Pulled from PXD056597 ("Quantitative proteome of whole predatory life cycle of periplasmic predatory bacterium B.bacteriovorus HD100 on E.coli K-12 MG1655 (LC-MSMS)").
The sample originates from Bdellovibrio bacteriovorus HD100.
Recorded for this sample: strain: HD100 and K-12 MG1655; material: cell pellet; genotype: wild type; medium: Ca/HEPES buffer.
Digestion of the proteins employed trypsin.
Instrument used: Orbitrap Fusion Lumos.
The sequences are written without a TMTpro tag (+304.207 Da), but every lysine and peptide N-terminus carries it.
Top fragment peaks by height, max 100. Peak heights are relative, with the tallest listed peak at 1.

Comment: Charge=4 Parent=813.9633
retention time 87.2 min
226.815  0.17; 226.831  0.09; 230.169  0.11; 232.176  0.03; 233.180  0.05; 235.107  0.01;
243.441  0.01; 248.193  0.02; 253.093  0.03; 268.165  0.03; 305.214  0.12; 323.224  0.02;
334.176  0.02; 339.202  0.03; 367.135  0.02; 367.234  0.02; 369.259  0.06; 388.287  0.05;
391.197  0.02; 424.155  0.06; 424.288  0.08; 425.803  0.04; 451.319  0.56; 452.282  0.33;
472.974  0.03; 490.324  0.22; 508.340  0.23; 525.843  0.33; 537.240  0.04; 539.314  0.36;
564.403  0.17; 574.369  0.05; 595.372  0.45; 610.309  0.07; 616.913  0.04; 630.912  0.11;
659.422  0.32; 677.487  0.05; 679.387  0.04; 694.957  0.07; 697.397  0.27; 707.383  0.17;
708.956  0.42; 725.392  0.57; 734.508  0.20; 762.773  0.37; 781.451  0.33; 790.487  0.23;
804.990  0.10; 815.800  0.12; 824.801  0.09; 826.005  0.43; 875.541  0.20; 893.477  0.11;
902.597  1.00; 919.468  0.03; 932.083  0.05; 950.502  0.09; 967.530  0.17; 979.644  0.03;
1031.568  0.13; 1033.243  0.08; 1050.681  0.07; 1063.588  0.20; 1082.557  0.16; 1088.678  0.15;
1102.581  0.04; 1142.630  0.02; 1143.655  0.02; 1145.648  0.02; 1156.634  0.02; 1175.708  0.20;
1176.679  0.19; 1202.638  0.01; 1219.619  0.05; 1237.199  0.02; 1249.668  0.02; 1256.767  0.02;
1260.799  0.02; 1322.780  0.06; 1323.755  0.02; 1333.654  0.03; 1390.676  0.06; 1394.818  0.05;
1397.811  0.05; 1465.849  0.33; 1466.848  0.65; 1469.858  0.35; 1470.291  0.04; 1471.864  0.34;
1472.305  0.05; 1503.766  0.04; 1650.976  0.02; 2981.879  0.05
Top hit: KLEAPLGVYAVLGNHDWWSGK [0.99]
Modifications: only the fixed ones
Molecular formula: C134[13C]21H237N31[15N]6O38
Error: -1.1 ppm
Bond coverage: 20 of 20
Protein: Phosphoesterase (Bd3503, Q6MHN7)
Taxon: Bdellovibrio bacteriovorus
Measured neutral mass: 3251.824 Da
Residues whose order the peaks leave open: none
Fragment matches: 235.11 (int. YA); 253.09 (int. HD); 268.17 (int. PLG); 305.21 (tag ion); 334.18 (int. VYA); 339.20 (int. APLG); 367.14 (int. NHD); 367.23 (int. PLGV); 369.26 (b1++); 391.20 (int. GVYA); 424.16 (int. GNHD); 425.80 (b2++); 451.32 (y1); 490.32 (b3++); 508.34 (y2); 525.84 (b4++); 574.37 (b5++); 595.37 (y3); 610.31 (y7++); 630.91 (b6++); 659.42 (b7++); 708.96 (b8++); 762.77 (b16+++); 781.45 (y4); 790.49 (b9++); 824.80 (b17+++); 826.01 (b10++); 875.54 (b11++); 932.08 (b12++); 950.50 (y5-NH3); 967.53 (y5); 979.64 (b3); 1050.68 (b4); 1082.56 (y6); 1143.66 (b16++); 1219.62 (y7); 1249.67 (y20-H2O++); 1333.65 (y8); 1390.68 (y9); 1503.77 (y10)